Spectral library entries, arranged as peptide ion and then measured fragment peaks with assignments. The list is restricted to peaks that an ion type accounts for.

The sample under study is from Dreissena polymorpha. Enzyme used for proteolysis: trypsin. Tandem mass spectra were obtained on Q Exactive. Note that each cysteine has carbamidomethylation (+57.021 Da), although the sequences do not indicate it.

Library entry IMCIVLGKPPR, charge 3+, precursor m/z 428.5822
Mz 554.341 Int 100 "y5"
Mz 175.119 Int 98 "y1"
Mz 667.425 Int 94 "y6"
Mz 766.494 Int 82 "y7"
Mz 369.225 Int 70 "y3"
Mz 217.136 Int 66 "a2"
Mz 405.161 Int 35 "b3"
Mz 373.190 Int 35 "CIV internal"
Mz 133.043 Int 29 "Imm-C(cam)"
Mz 879.575 Int 29 "y8"
Mz 104.053 Int 28 "Imm-M"
Mz 520.311 Int 21 "y9^2"
Mz 112.087 Int 21 "Imm-R-17"
Mz 352.197 Int 18 "y3-17"
Mz 158.093 Int 14 "y1-17"
Mz 497.320 Int 14 "y4"
Mz 383.749 Int 12 "y7^2"
Mz 334.213 Int 10 "y6^2"
Mz 272.171 Int 7 "y2"
Confidence: 0.99